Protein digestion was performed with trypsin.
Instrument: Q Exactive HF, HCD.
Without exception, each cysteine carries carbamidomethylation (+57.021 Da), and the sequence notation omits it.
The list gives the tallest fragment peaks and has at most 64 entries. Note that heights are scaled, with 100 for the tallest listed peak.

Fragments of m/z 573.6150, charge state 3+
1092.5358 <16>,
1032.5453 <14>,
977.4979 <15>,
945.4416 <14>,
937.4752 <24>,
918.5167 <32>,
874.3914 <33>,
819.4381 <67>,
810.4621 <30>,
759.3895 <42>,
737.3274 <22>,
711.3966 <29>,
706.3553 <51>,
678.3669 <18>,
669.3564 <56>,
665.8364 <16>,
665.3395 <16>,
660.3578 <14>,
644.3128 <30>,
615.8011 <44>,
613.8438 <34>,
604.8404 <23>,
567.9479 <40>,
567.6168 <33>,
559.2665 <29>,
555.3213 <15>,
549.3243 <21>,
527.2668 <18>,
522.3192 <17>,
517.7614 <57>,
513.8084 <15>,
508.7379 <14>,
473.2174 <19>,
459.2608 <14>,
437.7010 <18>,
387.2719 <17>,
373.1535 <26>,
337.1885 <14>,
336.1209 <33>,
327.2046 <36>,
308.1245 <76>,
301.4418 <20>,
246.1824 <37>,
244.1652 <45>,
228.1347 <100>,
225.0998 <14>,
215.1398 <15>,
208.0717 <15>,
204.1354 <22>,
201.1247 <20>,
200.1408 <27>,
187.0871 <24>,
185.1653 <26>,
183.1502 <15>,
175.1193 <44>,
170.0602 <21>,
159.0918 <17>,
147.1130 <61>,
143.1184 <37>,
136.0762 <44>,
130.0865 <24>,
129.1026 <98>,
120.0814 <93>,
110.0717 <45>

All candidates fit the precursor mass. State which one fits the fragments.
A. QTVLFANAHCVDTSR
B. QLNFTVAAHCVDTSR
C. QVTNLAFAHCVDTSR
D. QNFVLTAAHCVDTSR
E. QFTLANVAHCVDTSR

D: QNFVLTAAHCVDTSR. The number of matched b and y ions is 5 for A, 6 for B, 6 for C, 9 for D and 5 for E.

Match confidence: 99%
Fragment ions: 175.1193 is y1, 737.3274 is y6, 874.3914 is y7, 437.7010 is y7²⁺, 945.4416 is y8, 473.2174 is y8²⁺, 508.7379 is y9²⁺, 559.2665 is y10²⁺, 615.8011 is y11²⁺, 665.3395 is y12²⁺, 225.0998 is b2-H2O, 373.1535 is b3-NH3, 567.6168 is prec-H2O³⁺, 567.9479 is prec-NH3³⁺, 110.0717 is imm H, 120.0814 is imm F, 665.8364 is y12²⁺ isotope